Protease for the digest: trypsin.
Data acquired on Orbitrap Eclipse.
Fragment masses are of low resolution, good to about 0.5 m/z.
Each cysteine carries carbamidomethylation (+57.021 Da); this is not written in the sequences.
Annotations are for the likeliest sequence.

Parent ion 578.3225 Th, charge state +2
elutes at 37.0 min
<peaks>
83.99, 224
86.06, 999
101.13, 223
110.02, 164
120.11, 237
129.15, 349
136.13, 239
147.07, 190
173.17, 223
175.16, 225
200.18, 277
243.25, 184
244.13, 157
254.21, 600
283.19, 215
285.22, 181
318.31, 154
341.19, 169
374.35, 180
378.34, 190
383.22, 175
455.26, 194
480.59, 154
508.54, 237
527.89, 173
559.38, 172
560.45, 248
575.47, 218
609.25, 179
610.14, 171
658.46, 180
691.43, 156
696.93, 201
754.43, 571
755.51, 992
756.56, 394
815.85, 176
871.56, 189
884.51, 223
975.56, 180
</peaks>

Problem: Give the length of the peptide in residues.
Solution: Number of residues: 12.

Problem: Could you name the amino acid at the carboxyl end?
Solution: Residue: lysine (K).

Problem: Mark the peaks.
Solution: 147.07: y1, 318.31: y3, 559.38: y6, 658.46: y7, 755.51: y8, 378.34: y8^2, 884.51: y9, 129.15: y1-H2O, 243.25: y2-H2O, 254.21: b3-H2O, 383.22: b4-H2O, 86.06: Imm-L/I, 756.56: y8 isotope

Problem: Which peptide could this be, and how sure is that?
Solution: ASIEPVGALGNK, probability 99%

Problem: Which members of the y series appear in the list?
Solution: y1, y3, y6, y7, y8 and y9.

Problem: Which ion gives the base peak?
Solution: m/z 86.06 is due to Imm-L/I, that is, the immonium ion of leucine or isoleucine.

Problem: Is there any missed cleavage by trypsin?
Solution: Missed cleavages: none.

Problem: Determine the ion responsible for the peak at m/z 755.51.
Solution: That peak, m/z 755.51, is y8: the last 8 residues (PVGALGNK), charge 1+.